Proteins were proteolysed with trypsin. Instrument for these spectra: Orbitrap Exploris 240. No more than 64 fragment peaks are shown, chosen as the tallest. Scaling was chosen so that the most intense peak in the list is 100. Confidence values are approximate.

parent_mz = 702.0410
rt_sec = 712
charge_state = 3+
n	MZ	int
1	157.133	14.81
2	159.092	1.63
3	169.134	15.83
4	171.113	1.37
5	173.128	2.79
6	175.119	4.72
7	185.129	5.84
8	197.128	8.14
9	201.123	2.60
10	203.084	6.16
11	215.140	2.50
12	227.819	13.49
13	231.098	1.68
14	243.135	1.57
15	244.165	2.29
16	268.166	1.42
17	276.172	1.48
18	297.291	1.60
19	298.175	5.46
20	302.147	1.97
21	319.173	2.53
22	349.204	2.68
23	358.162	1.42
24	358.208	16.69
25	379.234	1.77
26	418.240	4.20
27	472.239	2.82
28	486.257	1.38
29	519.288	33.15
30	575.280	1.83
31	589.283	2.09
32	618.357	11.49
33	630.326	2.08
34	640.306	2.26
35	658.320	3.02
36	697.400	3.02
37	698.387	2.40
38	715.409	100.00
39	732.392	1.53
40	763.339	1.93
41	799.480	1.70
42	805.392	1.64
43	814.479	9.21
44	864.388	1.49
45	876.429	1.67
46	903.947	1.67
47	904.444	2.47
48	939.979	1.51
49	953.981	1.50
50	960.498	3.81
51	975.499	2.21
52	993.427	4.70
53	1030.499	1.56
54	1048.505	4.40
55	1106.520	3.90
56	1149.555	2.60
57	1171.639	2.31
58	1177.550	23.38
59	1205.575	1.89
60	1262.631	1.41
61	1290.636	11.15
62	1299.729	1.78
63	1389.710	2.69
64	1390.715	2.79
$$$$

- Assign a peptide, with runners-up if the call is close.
  AITEGWFKDEIVPVTVSGR - high, 99%

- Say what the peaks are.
  a2 157.133; Imm-W 159.092; internal VP-CO 169.134; internal VT-CO 173.128; y1 175.119; b2 185.129; internal VP 197.128; internal VT 201.123; internal IT 215.140; internal TE 231.098; internal EI 243.135; b3-H2O 268.166; internal FK 276.172; internal PVT 298.175; y3-NH3 302.147; y3 319.173; y7-H2O++ 349.204; internal DEI 358.162; y7++ 358.208; y4 418.240; b5 472.239; internal KDEI 486.257; y5 519.288; b10++ 589.283; y6 618.357; a6 630.326; b6-H2O 640.306; b6 658.320; y7-H2O 697.400; y7-NH3 698.387; y7 715.409; b7 805.392; y8 814.479; y17++ 960.498; b9-H2O 1030.499; b9 1048.505; a10 1149.555; y11 1171.639; b10 1177.550; b11 1290.636; y12 1299.729; b12 1389.710; b12 isotope 1390.715

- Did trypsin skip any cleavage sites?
  1 found, after K8.

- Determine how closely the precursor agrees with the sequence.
  The mass error is +0.5 ppm, as the calculated m/z is 702.0406.

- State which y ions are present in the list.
  y1, y3, y4, y5, y6, y7, y8, y11, y12 and y17.